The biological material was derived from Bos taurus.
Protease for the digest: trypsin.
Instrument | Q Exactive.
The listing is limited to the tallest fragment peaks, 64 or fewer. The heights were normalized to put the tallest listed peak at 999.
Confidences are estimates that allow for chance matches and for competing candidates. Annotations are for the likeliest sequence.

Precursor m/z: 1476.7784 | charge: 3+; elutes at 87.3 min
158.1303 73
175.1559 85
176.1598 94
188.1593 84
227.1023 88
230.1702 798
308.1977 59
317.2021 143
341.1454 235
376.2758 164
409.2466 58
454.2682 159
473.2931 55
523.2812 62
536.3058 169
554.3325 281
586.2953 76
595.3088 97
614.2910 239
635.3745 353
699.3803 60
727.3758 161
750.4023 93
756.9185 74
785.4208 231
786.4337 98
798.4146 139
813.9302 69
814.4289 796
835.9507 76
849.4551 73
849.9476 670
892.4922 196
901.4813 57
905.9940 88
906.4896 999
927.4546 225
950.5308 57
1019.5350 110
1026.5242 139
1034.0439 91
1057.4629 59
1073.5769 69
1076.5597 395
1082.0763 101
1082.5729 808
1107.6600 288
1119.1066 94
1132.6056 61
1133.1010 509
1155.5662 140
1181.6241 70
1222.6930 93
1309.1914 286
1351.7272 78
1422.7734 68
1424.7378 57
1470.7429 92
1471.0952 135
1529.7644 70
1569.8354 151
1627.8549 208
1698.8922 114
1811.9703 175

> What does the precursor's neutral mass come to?
First m/z − 1.00728, then × 3: 4427.313 Da.

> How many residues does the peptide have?
31 residues in total.

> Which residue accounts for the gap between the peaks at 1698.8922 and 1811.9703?
The residue mass of leucine or isoleucine (L/I) is 113.0841, which matches the gap of 113.0781.

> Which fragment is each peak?
y1 376.2758
y2 536.3058
y3 635.3745
y4 750.4023
y5 1107.6600
y5^2 554.3325
y6 1222.6930
y7 1351.7272
y8 1422.7734
y9 1569.8354
y9^2 785.4208
y14^2 1034.0439
y15^2 1082.5729
y19^2 1309.1914
b1 317.2021
b3 614.2910
b4 727.3758
b5 798.4146
b6 927.4546
b7 1026.5242
b8 1155.5662
b9^2 756.9185
b10 1627.8549
b10^2 814.4289
b11 1698.8922
b11^2 849.9476
b12 1811.9703
b12^2 906.4896
b14^2 1019.5350
b15^2 1076.5597
b16^2 1133.1010
b17^2 1181.6241
a3 586.2953
a4 699.3803
p-NH3^3 1471.0952
internal PE 227.1023
internal LPP 308.1977
internal PEN 341.1454
internal PPLT 409.2466
internal K(+229.16)D 473.2931
internal PPLTAD 595.3088
tag ion 230.1702

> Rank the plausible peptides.
(+229.16)-SHC(+57.02)IAEVEK(+229.16)DAIPENLPPLTADFAEDK(+229.16)DVC(+57.02)K(+229.16) [confident]

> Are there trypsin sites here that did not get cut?
The chain stayed uncut after K9 and K27, which makes 2.